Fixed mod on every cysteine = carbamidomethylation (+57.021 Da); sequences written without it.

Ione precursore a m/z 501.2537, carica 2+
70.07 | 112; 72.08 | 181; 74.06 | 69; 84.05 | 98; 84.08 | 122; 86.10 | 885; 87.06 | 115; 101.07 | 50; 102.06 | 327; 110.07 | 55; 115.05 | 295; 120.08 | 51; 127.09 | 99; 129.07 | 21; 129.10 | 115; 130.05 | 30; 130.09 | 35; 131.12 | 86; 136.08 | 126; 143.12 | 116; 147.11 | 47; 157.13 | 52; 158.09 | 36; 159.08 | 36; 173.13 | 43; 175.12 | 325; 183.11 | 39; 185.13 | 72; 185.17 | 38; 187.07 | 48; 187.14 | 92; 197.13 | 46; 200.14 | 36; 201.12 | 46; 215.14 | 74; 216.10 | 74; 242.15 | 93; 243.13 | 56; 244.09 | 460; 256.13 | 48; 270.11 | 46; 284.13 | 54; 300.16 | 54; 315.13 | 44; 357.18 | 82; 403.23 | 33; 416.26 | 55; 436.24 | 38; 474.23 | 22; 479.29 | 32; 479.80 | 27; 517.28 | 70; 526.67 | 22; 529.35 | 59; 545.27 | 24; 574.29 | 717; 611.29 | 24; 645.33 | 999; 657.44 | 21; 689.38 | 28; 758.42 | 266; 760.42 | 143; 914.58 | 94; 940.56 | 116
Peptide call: GGELAGNLDR (confidence 0.99)
Modifications: none
Molecular formula: C40H68N14O16
Monoisotopic mass: 1000.4938 Da
Mass error: -0.9 ppm
Bond coverage: 7 of 9
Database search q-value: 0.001
Protein's organism: Pseudomonas aeruginosa
Residues the ladder does not order: L8-D9
Fragment ions: 645.33 is y(6), 86.10 is imm L/I, 574.29 is y(5), 244.09 is b(3), 102.06 is imm E, 175.12 is y(1), 115.05 is b(2), 758.42 is y(7), 87.06 is a(2), 84.05 is imm E-H2O, 242.15 is LAG internal, 357.18 is b(4), 215.14 is EL-CO internal, 216.10 is a(3), 185.13 is LA internal, 517.28 is y(4), 243.13 is EL internal, 300.16 is GEL internal, 157.13 is LA-CO internal, 101.07 is AG-CO internal, 187.07 is GE internal, 159.08 is GE-CO internal, 158.09 is y(1)-NH3, 403.23 is y(3), 129.07 is AG internal

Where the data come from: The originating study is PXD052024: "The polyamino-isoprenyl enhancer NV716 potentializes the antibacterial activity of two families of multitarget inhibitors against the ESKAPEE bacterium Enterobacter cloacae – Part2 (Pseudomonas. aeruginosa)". The sample was sourced from Pseudomonas aeruginosa BWHPSA046. Sample details: strain: PAO1; material: total cell lysate; extract: streptavidin enrichment of desthiobiotin-clicked proteins. The protease used was trypsin. Instrument for these spectra: Q Exactive Plus. Fragment peaks have been charge-reduced to 1+ wherever their charge could be determined.